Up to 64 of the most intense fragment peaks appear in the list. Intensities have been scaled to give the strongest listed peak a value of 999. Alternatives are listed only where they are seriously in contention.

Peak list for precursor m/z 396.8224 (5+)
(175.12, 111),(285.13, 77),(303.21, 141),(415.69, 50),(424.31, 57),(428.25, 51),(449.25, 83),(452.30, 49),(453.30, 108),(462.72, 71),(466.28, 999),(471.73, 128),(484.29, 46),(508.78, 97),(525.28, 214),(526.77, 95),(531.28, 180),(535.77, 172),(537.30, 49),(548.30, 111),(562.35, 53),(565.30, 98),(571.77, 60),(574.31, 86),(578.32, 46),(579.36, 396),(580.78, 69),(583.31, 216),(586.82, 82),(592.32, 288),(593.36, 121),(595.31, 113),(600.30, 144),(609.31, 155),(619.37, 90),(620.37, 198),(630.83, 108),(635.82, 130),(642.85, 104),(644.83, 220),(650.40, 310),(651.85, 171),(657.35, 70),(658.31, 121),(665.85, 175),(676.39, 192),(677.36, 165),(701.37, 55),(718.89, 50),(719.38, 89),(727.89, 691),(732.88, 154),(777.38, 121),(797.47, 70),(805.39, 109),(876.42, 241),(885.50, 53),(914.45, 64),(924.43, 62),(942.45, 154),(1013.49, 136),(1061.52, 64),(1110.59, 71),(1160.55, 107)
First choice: LKFHTSRPESFAIYKR
Confidence: high
Monoisotopic mass: 1979.0741 Da; Error: +0.8 ppm; Intensity explained: 45%; Cleavages seen: 10 of 15; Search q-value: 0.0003; Order not shown by the fragments: L1-F3, S6-R7, P8-S10
Assignments: 175.12 = y1, 303.21 = y2, 466.28 = y3, 579.36 = y4, 650.40 = y5, 797.47 = y6, 1110.59 = y9, 677.36 = y11(2+), 727.89 = y12(2+), 531.28 = y13(3+), 592.32 = b10(2+), 665.85 = b11(2+), 701.37 = b12(2+), 449.25 = y3-NH3, 718.89 = y12-H2O(2+), 719.38 = y12-NH3(2+), 583.31 = b10-H2O(2+), 285.13 = int FH

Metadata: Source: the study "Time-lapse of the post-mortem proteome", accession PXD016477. Sample origin: Mus musculus. Experimental condition: strain: CBB6F1; material: mandible (dentary); genotype: wild type; treatment: post-mortem at 21 °C; time: 24 h post-mortem. Proteins were subjected to digestion with trypsin. The data come from Q Exactive.